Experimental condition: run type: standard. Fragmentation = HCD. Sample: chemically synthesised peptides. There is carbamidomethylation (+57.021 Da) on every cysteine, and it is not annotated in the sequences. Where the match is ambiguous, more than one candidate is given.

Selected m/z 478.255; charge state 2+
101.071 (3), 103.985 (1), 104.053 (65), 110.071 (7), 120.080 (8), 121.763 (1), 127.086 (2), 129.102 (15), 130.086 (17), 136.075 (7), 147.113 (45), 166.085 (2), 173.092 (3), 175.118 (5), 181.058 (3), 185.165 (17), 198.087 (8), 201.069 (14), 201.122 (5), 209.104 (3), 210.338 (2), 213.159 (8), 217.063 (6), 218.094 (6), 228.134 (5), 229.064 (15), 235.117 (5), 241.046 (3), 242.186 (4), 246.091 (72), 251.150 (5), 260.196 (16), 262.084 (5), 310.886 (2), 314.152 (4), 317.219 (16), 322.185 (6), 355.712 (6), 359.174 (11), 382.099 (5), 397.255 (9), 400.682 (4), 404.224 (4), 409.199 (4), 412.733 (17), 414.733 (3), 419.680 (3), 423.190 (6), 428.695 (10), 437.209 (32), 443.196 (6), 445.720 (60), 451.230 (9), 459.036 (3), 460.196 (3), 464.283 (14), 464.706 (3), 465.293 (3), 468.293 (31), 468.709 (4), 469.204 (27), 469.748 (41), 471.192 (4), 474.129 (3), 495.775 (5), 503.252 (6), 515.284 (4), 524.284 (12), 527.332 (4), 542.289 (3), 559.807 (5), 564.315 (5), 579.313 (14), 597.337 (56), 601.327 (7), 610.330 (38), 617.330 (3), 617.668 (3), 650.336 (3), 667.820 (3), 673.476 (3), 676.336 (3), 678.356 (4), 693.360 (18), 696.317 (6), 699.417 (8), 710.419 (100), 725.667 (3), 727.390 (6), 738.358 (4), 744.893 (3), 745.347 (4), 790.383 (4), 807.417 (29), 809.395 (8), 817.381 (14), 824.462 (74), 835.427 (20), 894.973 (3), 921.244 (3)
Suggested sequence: MNLEAHLK, probability 0.99
PTMs: none | Molecular formula: C41H70N12O12S | Neutral mass: 954.495 Da
Fragment annotation: y1 = 147.113; y2 = 260.196; y3 = 397.255; y4 = 468.293; y5 = 597.337; y6 = 710.419; y6++ = 355.712; y7 = 824.462; y7++ = 412.733; b2 = 246.091; b3 = 359.174; b6 = 696.317; b7 = 809.395; y1-H2O = 129.102; y1-NH3 = 130.086; y2-H2O = 242.186; y7-NH3++ = 404.224; b2-NH3 = 229.064; b4-NH3 = 471.192; a2 = 218.094; int AH = 209.104; int NL = 228.134; int HL = 251.150; int AHL = 322.185; int LEAH = 451.230; Imm-M = 104.053; Imm-H = 110.071